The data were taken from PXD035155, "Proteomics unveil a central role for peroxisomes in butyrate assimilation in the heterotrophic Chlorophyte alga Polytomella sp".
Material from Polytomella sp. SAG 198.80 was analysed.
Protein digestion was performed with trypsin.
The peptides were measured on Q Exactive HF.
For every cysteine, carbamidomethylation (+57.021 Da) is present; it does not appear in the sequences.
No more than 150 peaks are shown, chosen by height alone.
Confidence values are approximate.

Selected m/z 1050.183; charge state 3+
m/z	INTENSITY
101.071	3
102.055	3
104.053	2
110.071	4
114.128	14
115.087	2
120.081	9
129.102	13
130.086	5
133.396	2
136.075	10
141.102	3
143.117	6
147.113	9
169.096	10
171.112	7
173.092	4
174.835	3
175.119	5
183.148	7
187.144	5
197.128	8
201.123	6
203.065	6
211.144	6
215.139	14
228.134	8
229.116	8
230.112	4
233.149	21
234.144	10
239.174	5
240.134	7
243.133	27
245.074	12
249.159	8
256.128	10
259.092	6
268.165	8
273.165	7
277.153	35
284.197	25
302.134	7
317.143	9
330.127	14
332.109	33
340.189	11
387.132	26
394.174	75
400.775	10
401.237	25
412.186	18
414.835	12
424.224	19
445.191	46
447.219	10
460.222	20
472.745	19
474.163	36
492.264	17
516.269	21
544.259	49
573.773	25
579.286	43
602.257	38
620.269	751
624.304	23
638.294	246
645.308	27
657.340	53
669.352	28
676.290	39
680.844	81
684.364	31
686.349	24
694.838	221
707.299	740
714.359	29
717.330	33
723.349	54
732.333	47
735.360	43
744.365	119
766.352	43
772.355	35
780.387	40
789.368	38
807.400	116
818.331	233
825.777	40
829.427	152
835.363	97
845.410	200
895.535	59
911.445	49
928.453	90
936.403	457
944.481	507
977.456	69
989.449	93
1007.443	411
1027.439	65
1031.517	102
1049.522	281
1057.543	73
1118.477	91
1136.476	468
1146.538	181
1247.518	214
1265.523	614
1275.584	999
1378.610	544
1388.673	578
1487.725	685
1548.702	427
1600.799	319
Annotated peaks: 101.071 = Q immonium, 102.055 = E immonium, 104.053 = M immonium, 129.102 = y1-H2O, 130.086 = y1-NH3, 143.117 = internal IG-CO, 147.113 = y1, 171.112 = internal IG, 173.092 = internal AT, 203.065 = internal SD, 215.139 = internal EI-CO, 230.112 = internal TQ, 234.144 = y2, 243.133 = internal EI, 245.074 = internal DE, 259.092 = internal EE, 284.197 = internal IGL, 302.134 = internal VSD, 317.143 = internal TQS, 330.127 = internal EEA, 332.109 = internal SDE, 387.132 = internal PEC, 394.174 = y3, 445.191 = internal SDEI, 460.222 = b4, 472.745 = b9 2+, 474.163 = internal SPEC, 516.269 = b10 2+, 573.773 = b11 2+, 602.257 = y5-H2O, 620.269 = y5, 638.294 = b12 2+, 694.838 = b13 2+, 707.299 = y6, 732.333 = b7, 735.360 = b14-H2O 2+, 744.365 = b14 2+, 766.352 = y14-NH3 2+, 818.331 = y7-NH3, 829.427 = b16 2+, 835.363 = y7, 845.410 = b8, 936.403 = y8, 944.481 = b9, 1007.443 = y9, 1031.517 = b10, 1118.477 = y10-H2O, 1136.476 = y10, 1146.538 = b11, 1247.518 = y11-H2O, 1265.523 = y11, 1275.584 = b12, 1378.610 = y12, 1388.673 = b13, 1487.725 = b14, 1548.702 = y14, 1600.799 = b15
Top hit: KAMESGQLVSDEIVIGLIEEATQSPECSK 99%
Molecular formula: C132H222N34O50S2; Matched intensity: 84%; Backbone bonds with an ion: 22 of 28; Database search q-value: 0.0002; Protein match: adenylate kinase (PPAR00522_LOCUS13274, A0A7S0V1Q0); Location: 79-107; Precursor neutral mass: 3147.527 Da; Residues whose order the peaks leave open: K1-E4, S5-Q7, P25-E26